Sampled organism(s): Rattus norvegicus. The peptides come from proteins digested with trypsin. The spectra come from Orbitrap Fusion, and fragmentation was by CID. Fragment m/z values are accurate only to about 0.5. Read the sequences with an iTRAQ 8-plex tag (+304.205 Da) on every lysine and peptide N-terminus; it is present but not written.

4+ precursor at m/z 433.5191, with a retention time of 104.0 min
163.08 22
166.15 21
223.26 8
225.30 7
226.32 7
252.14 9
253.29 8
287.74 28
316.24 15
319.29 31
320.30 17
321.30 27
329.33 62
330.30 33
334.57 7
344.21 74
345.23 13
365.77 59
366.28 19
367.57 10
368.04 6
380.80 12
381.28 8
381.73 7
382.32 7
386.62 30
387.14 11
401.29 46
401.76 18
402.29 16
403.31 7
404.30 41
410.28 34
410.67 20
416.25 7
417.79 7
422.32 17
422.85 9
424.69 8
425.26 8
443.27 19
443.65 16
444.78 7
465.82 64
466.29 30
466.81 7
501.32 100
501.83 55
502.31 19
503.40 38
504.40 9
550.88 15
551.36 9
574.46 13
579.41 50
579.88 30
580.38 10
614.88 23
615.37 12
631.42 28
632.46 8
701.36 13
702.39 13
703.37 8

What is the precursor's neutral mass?
Taking the proton mass 1.00728 off the m/z and then multiplying by 4 gives 1730.047 Da.

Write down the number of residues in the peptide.
It has 12 residues.

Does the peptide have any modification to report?
No modification to report.

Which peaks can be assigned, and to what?
y1^2 +K 226.32, y5^2 422.32, y6^2 +S 465.82, y7^2 +A 501.32, y8^2 +V 550.88, y9^2 +G 579.41, y10^2 +A 614.88, y10^3 410.28, b1 +V 404.30, b2 +V 503.40, b3 +A 574.46, b4 +G 631.42, b6^2 +VA 401.29, y9^3 or y4^2 386.62, b2+i 504.40, b4+i 632.46

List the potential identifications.
VVAGVASALAHK (99%)

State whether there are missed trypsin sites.
No missed cleavages.

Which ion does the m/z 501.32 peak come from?
The identity of the m/z 501.32 peak is y7^2: the last 7 residues (ASALAHK), charge 2+.

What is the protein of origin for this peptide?
Hemoglobin subunit beta-2 (P11517), residues 134 to 145 (other genes whose proteins hold it: 4).